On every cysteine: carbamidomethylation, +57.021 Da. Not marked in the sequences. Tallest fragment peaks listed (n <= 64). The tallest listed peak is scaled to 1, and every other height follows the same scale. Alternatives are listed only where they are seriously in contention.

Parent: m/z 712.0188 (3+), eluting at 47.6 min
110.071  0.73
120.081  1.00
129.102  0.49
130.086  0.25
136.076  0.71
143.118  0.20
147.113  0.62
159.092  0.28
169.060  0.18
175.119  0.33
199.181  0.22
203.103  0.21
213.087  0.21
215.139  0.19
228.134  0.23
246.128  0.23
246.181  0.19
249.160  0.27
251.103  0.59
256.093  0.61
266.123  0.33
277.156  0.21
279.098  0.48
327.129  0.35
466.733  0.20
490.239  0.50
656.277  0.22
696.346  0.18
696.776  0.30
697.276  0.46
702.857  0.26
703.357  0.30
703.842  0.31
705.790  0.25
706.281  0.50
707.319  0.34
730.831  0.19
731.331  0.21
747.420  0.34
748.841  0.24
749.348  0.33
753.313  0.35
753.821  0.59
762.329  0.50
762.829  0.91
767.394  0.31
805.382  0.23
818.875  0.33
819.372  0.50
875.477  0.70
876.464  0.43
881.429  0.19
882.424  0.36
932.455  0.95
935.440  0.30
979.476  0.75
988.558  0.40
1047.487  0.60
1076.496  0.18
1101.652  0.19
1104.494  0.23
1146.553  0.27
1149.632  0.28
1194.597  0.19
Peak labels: 175.119 y1 +R, 747.420 y6, 875.477 y7 +Q, 988.558 y8 +I, 1101.652 y9 +L, 169.060 b2-H2O, 256.093 b3-H2O, 327.129 b4-H2O
Sequences that fit: {"[Acetyl]-SGSAGGM[Oxidation]NNAQLIQQM[Oxidation]ALLR": "highly likely, 90%"}
Molecular formula: C86H148N28O31S2
Theoretical neutral mass: 2133.0307 Da
Bond coverage: 5 of 19
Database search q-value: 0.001
Source protein: Uncharacterized protein (SMAX5B_015250, A0A2U9BW97)
Residues whose order the peaks leave open: S1-Q11, Q15-L19

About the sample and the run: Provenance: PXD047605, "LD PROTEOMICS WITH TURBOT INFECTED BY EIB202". The sample was prepared from Scophthalmus maximus. Sample conditions: material: liver lipid droplets; time: 48 hours post-injection; treatment: PBS injection (control). Protease used: trypsin. These are HCD spectra acquired on Q Exactive HF.